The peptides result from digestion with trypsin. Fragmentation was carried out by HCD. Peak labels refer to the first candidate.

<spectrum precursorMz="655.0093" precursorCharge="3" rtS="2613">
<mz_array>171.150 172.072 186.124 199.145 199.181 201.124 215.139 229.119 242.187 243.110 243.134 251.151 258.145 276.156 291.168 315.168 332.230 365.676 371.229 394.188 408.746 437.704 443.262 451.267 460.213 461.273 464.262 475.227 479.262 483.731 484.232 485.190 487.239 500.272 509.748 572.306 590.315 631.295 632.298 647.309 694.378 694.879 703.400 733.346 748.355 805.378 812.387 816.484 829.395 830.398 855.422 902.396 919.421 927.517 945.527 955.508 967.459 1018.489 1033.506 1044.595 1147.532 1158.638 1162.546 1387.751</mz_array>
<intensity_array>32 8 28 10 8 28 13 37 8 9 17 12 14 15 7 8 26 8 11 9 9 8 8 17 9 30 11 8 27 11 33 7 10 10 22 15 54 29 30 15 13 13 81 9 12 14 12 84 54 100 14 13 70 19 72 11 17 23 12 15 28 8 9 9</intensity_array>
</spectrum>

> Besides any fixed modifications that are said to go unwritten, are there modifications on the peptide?
Yes, the peptide bears oxidation on M5.

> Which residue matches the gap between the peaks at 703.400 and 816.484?
Difference 113.084, in line with leucine or isoleucine (L/I) (residue mass 113.084).

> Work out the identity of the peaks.
332.230 y3
461.273 y4
590.315 y5
703.400 y6
816.484 y7
408.746 y7++
945.527 y8
1044.595 y9
1158.638 y10
242.187 b2
371.229 b3
500.272 b4
647.309 b5
748.355 b6
805.378 b7
919.421 b8
460.213 b8++
1018.489 b9
509.748 b9++
1147.532 b10
443.262 y4-H2O
572.306 y5-H2O
927.517 y8-H2O
464.262 y8-H2O++
365.676 b6-H2O++
394.188 b7-H2O++
855.422 b8-CH4SO
902.396 b8-NH3
172.072 GN internal
186.124 GK internal
201.124 VE-CO internal
215.139 LE-CO internal
229.119 VE internal
243.134 LE internal
315.168 EGK internal

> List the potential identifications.
KLEEM[+15.9949]TGNVELLEEGKK
ID confidence: high
Alternative assignments: nothing close